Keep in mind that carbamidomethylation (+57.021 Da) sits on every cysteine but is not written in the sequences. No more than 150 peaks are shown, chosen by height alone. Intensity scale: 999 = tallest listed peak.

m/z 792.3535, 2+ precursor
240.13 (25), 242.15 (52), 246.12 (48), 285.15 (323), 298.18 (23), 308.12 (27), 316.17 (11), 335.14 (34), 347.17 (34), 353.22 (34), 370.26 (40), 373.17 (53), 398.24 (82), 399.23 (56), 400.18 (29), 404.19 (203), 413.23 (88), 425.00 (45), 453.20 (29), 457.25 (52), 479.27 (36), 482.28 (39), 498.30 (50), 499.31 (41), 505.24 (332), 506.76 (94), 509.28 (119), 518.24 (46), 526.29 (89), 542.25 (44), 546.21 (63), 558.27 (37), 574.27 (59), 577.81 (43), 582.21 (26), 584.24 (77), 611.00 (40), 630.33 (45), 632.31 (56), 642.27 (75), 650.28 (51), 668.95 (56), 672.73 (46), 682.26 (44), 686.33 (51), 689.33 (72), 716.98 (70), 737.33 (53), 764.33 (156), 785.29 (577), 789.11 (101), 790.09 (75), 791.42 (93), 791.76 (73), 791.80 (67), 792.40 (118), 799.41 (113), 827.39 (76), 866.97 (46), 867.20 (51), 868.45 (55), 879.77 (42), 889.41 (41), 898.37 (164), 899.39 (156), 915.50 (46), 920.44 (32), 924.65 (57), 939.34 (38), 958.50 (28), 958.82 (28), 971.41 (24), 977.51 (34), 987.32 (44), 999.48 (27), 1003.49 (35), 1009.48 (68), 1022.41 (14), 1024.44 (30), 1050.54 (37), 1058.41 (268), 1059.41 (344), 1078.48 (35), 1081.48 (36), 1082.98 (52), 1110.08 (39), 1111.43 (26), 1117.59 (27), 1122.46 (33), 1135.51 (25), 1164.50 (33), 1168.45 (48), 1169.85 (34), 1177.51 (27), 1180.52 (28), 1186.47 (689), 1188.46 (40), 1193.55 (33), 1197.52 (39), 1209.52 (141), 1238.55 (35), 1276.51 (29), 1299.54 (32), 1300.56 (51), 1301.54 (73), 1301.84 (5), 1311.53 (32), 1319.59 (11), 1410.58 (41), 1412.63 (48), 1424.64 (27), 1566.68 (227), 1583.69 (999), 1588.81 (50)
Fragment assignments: 898.37 y7, 1186.47 y9 +CQ, 1299.54 y10 +I, 650.28 y10(2+), 285.15 b4, 398.24 b5 +I, 558.27 b6 +C, 686.33 b7 +Q, 1168.45 y9-18, 1583.69 p
Plausible peptides:
1) AVGGICQDYDSDKR (leaning, 80%)

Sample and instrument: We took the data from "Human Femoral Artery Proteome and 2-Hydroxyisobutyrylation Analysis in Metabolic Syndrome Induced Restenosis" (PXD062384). The specimen is from Homo sapiens. Digestion of the proteins employed trypsin. Instrument used: timsTOF Pro. These are deconvoluted peaks, so an ion of higher charge, the precursor included, can appear at its 1+ m/z.